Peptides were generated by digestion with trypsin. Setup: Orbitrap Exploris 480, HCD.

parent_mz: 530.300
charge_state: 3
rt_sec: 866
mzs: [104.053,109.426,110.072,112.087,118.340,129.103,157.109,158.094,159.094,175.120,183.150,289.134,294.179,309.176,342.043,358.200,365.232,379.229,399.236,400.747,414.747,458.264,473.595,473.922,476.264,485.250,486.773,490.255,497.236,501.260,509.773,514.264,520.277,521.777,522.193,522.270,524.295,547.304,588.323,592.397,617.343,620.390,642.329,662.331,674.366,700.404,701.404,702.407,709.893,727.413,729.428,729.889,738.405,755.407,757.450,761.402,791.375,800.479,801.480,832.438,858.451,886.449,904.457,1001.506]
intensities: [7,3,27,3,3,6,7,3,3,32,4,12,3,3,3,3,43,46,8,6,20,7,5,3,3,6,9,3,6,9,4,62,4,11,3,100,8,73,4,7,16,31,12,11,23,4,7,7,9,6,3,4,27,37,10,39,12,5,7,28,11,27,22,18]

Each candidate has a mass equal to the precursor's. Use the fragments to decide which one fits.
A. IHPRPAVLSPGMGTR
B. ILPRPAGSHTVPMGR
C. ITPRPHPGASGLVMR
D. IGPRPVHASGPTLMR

D fits best.

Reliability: near certain, 99%
Annotation: 104.053 is imm M, 110.072 is imm H, 112.087 is imm R-NH3, 157.109 is y1-H2O, 158.094 is y1-NH3, 175.120 is y1, 289.134 is y2-NH3, 309.176 is y5^2, 379.229 is b7^2, 414.747 is b8^2, 458.264 is b9^2, 473.595 is y13^3, 485.250 is y9^2, 486.773 is b10^2, 524.295 is prec-H2O^3, 592.397 is a6, 617.343 is y5, 620.390 is b6, 674.366 is y6, 709.893 is y13^2, 729.889 is y14-NH3^2, 738.405 is y14^2, 757.450 is b7, 761.402 is y7, 832.438 is y8